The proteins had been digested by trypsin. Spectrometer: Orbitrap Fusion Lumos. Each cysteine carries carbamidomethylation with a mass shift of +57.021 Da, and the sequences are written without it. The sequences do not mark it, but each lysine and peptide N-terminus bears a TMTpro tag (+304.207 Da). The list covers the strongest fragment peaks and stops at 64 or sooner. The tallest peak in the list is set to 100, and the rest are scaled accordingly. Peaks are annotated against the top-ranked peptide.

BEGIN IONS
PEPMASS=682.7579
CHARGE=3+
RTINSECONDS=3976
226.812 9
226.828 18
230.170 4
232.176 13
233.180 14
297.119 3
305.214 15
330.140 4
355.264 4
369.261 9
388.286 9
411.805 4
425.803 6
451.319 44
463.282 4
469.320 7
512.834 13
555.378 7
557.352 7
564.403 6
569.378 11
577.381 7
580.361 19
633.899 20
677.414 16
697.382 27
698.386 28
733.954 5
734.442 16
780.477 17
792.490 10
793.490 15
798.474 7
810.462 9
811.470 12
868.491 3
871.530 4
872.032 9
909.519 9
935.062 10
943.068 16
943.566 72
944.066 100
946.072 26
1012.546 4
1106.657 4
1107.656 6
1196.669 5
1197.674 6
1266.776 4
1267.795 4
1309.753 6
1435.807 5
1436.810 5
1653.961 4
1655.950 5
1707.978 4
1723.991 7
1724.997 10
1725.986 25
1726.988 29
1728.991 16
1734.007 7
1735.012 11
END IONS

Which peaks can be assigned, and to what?
451.319 is y1 +K; 580.361 is y2 +E; 780.477 is y4 +SL; 909.519 is y5 +E; 1196.669 is y8 +SSL; 1309.753 is y9 +I; 369.261 is b1^2 +K; 425.803 is b2^2 +I; 469.320 is b3^2 +S; 512.834 is b4^2 +S; 569.378 is b5^2 +L; 1266.776 is b6 +E; 633.899 is b6^2; 677.414 is b7^2 +S; 733.954 is b8^2 +L; 798.474 is b9^2 +E; 305.214 is cleaved tag; 1197.674 is y8 13C

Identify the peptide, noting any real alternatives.
KISSLESLEK, firm, 99%

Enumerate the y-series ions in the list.
y1, y2, y4, y5, y8 and y9.

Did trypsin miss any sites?
Missed sites: 1, after K1.